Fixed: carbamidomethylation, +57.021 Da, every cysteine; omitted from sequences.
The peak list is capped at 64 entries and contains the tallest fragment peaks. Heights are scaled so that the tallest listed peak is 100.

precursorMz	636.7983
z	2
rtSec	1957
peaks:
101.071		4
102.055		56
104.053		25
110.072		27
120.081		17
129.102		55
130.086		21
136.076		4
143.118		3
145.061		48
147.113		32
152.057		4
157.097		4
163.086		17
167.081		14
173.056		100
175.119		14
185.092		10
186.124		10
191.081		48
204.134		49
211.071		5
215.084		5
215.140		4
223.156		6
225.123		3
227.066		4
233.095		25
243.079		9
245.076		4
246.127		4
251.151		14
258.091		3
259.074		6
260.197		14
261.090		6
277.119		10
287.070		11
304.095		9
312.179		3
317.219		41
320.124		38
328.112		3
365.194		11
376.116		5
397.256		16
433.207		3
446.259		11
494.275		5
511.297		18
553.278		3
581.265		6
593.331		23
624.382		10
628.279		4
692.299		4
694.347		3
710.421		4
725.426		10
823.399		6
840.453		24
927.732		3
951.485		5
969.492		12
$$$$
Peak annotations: {"y1 +K": 147.113, "y2 +L": 260.197, "y3 +H": 397.256, "y4 +N": 511.297, "y5 +L": 624.382, "y6 +T": 725.426, "y7 +D": 840.453, "y8 +E": 969.492, "b1 +[Carbamyl]-E": 173.056, "b2 +M": 304.095, "y1-H2O": 129.102, "y1-NH3": 130.086, "y4-NH3": 494.275, "y8-H2O": 951.485, "a1": 145.061, "precursor-NH3 2+": 628.279, "int LNH": 365.194, "int MED": 376.116, "Imm-E": 102.055, "Imm-M": 104.053, "Imm-H": 110.072}
Match: [Carbamyl]-EMEDTLNHLK
Probability correct: 99%
Calculated monoisotopic mass: 1271.5816 Da | Explained intensity: 52% | Bonds covered: 9 of 9 | From protein: Insulin-like growth factor-binding protein 3 (IGFBP3, P17936) | Species: Homo sapiens | Observed mass: 1271.582 Da

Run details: The sample derives from Homo sapiens. Peptides were generated by digestion with trypsin. The technique used to fragment the peptides was HCD.